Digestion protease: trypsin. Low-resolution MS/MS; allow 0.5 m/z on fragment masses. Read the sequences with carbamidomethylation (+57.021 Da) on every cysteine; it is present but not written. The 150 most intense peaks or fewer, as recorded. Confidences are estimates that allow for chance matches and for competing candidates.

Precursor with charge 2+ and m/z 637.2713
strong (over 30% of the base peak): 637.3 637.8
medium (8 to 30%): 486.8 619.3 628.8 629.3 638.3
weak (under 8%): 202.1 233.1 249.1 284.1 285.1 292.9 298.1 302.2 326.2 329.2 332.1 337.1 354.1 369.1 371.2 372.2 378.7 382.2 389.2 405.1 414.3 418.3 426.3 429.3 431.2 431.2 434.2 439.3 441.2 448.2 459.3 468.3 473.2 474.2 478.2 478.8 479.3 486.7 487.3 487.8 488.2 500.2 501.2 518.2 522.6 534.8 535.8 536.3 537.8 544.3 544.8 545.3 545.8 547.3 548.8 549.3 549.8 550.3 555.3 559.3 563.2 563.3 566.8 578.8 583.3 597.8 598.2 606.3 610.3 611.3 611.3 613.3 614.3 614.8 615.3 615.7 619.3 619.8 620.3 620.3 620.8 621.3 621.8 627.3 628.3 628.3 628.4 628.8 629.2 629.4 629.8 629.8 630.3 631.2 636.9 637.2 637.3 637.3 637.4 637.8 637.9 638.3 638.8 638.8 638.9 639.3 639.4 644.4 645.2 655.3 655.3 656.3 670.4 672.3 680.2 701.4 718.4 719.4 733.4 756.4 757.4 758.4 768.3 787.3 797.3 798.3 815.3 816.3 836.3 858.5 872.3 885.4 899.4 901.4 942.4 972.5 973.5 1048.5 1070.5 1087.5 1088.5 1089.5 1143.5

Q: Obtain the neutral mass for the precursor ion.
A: Computed: 1272.528 Da. Method: (m/z − 1.00728) × 2.

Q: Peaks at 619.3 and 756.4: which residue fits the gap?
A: Between the peaks lies a gap of 137.1, matching histidine (H), for which the residue mass is 137.1.

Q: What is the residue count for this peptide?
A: Length: 11 residues.

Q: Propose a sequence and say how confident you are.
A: WDSEHCGGGLR, 99%

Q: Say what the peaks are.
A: 284.1 b(2)-H2O, 285.1 b(2)-NH3, 302.2 b(2), 371.2 b(3)-H2O, 389.2 b(3), 459.3 y(5), 486.8 y(9)++, 500.2 b(4)-H2O, 518.2 b(4), 544.3 y(10)++, 619.3 y(6), 627.3 a(5), 628.3 parent-H2O++, 655.3 b(5), 756.4 y(7), 757.4 y(7) iso1, 797.3 b(6)-H2O, 815.3 b(6), 816.3 b(6) iso1, 872.3 b(7), 885.4 y(8), 972.5 y(9), 973.5 y(9) iso1, 1070.5 y(10)-NH3, 1087.5 y(10), 1088.5 y(10) iso1